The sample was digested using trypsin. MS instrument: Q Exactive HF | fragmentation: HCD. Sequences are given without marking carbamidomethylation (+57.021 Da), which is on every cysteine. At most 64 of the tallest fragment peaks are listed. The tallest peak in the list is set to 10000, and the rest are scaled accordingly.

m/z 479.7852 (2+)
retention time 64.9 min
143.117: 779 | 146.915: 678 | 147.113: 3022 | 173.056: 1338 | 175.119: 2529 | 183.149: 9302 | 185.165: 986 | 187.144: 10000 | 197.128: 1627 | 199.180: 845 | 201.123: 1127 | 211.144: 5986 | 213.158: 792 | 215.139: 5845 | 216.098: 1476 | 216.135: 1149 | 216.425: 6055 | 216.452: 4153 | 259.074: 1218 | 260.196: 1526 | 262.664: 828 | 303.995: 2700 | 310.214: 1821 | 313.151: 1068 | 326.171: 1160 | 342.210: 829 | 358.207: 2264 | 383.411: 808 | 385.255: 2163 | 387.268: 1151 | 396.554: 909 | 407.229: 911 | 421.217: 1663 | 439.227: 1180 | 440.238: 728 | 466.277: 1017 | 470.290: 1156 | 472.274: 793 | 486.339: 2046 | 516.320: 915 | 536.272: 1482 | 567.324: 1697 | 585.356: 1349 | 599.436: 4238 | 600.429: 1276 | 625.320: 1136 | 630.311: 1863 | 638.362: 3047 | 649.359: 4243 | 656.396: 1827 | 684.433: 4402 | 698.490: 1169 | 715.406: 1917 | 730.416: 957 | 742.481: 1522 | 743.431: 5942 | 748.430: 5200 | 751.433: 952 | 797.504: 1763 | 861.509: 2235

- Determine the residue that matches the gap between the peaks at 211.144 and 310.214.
  With a residue mass of 99.068, valine (V) matches the gap of 99.070.

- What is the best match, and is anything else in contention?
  {"PLVLEM(ox)LK": 0.99}

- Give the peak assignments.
  y1 147.113; a2 183.149; b2 211.144; y2 260.196; b3 310.214; y3 407.229; y4-64 472.274; y4 536.272; y5 649.359; y6-64 684.433; y6-18 730.416; y6 748.430; y7 861.509

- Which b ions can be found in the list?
  b2 and b3.

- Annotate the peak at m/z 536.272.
  At m/z 536.272 the ion is y4, which denotes the last 4 residues (EMLK), charge 1+.

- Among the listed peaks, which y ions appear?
  y1, y2, y3, y4, y5, y6 and y7.